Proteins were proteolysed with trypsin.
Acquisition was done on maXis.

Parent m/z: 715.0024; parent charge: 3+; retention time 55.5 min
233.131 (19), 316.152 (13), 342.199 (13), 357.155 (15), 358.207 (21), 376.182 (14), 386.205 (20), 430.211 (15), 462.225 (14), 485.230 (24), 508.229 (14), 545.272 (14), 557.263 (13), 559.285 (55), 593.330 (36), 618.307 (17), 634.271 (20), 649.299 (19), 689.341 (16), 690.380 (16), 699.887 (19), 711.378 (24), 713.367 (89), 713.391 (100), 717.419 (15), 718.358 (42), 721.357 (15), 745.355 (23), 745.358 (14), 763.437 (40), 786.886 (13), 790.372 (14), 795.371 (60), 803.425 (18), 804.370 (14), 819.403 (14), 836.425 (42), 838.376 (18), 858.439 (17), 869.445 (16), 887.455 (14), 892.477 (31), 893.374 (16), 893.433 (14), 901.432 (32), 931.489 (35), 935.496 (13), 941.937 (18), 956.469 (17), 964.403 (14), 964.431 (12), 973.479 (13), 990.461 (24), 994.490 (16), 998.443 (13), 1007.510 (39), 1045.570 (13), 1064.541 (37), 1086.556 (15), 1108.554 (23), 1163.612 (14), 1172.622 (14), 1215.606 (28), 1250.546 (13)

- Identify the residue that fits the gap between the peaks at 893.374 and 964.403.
  gap=71.029; residue=alanine (A); residue mass=71.037

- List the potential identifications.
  {"M[Oxidation]LPQYDEAATDEGIFLDAK": "99%"}

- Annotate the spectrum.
  233.131: a2, 316.152: y3-NH3, 593.330: y5, 649.299: b5, 763.437: y7, 892.477: y8, 893.374: b7, 941.937: y17++, 964.403: b8, 1007.510: y9, 1108.554: y10

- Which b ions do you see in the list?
  b5, b7 and b8.

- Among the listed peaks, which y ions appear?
  y5, y7, y8, y9, y10 and y17.

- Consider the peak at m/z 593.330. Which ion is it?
  At m/z 593.330 the ion is y5, which denotes the last 5 residues (FLDAK), charge 1+.

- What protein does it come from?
  SART-1 family protein DOT2 (DOT2, Q9LFE0), residues 326 to 344 (other genes whose proteins hold it: 1).